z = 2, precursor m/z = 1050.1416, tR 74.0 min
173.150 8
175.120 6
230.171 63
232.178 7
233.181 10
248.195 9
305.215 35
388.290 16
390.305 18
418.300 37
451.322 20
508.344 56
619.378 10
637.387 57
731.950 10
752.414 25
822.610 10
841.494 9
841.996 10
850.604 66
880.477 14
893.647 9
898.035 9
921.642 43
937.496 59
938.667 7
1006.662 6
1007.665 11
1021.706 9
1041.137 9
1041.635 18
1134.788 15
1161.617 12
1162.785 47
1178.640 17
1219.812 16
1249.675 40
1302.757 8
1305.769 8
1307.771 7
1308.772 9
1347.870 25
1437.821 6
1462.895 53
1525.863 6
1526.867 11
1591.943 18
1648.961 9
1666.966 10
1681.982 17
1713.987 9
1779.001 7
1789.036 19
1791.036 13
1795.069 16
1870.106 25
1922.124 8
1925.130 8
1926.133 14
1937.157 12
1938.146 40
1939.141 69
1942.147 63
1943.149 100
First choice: [TMTpro]-LK[TMTpro]AQLGQDEGK[TMTpro]
Estimated probability: 99%
Not ruled out: -
Modifications: a TMTpro tag on the N-terminus, a TMTpro tag on K2 and a TMTpro tag on K11
Formula: C74[13C]21H162N18[15N]6O27
Matched intensity: 56%
Bonds covered: 9 of 10
Observed mass: 2098.269 Da
Order not fixed by the main ion series: Q4-L5
Assignments:
y1	451.32
y2	508.34
y3	637.39
y4	752.41
y5	880.48
y6	937.50
y8	1178.64
y9	1249.68
y10	1681.98
y10++	841.49
b1	418.30
b2	850.60
b3	921.64
b5	1162.79
b6	1219.81
b7	1347.87
b8	1462.90
b8++	731.95
b9	1591.94
b10	1648.96
y3-H2O	619.38
y8-NH3	1161.62
a1	390.31
a2	822.61
a3	893.65
a5	1134.79
precursor-H2O++	1041.14
precursor-NH3++	1041.64
cleaved tag	305.22
y10++ iso1	842.00

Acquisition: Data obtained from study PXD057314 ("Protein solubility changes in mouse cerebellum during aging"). The sample was prepared from Mus musculus. Recorded for this sample: run type: fraction series; material: cerebellum; fraction: 20. Enzyme used for proteolysis: trypsin. How were the spectra acquired? On Orbitrap Exploris 480, using HCD.